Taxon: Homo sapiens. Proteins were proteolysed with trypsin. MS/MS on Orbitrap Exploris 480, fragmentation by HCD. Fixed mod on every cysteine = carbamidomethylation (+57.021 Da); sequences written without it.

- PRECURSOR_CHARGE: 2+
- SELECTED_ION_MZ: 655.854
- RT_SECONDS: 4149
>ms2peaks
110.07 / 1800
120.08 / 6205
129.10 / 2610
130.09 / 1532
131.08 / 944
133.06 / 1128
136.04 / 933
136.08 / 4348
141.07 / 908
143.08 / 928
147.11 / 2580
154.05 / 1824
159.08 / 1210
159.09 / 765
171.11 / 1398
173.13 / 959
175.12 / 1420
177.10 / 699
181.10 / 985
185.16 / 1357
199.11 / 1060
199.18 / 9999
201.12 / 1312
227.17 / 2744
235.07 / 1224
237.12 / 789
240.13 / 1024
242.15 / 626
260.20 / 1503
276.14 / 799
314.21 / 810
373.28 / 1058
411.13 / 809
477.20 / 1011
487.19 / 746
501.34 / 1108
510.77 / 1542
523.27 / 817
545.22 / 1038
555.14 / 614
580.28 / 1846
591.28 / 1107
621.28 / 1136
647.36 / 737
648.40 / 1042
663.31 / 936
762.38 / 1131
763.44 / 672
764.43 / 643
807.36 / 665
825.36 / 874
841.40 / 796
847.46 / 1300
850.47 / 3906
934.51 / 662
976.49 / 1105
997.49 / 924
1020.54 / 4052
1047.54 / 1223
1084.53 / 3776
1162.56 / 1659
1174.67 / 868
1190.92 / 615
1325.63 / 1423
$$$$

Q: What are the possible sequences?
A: LLSM[Oxidation]SDFQILK
Confidence: confident, 99%

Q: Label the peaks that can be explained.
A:
* 120.08 = imm(F)
* 129.10 = y1-H2O
* 130.09 = y1-NH3
* 147.11 = y1
* 199.18 = a2
* 227.17 = b2
* 260.20 = y2
* 314.21 = b3
* 373.28 = y3
* 501.34 = y4
* 648.40 = y5
* 663.31 = b6
* 763.44 = y6
* 850.47 = y7
* 997.49 = y8
* 1020.54 = y9-CH4SO
* 1084.53 = y9

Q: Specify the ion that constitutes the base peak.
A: Ion a2 is the peak at m/z 199.18: the first 2 residues (LL), charge 1+, minus CO.

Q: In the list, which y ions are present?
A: y1, y2, y3, y4, y5, y6, y7, y8 and y9.

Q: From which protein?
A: Epoxide hydrolase 3 (EPHX3, Q9H6B9), residues 233 to 243.